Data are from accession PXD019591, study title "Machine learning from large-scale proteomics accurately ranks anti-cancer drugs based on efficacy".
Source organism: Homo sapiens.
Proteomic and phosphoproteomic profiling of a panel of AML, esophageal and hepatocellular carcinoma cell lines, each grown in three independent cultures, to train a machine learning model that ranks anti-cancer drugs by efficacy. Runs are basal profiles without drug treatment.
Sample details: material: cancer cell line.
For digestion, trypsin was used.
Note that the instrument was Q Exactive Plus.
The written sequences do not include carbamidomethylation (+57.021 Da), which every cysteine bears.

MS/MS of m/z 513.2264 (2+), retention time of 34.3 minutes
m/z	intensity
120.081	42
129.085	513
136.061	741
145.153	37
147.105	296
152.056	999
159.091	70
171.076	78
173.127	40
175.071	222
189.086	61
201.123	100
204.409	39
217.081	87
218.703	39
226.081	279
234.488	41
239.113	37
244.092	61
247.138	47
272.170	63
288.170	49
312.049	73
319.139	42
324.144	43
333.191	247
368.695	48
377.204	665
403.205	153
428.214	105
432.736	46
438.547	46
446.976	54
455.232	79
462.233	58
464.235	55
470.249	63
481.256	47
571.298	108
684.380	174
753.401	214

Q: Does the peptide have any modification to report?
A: Yes, list phosphorylation on S3.

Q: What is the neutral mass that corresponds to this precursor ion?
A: 1024.438 Da, calculated as (m/z − 1.00728) × 2.

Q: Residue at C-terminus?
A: K, that is, lysine.

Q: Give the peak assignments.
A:
  377.204 y6-H3PO4++
  333.191 y2+
  175.071 b2+
  753.401 y6-H3PO4+
  684.380 y5+
  571.298 y4+
  159.091 imm(W)
  470.249 y3+
  244.092 b3-H3PO4+
  464.235 p-H3PO4++

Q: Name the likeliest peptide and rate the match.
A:
* SSS(+79.97)LTHWK (0.99)

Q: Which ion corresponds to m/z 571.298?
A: Identity of m/z 571.298: y4+ - the last 4 residues (THWK), charge 1+.

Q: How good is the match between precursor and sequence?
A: That is an error of +0.3 ppm, since the calculated m/z is 513.2262.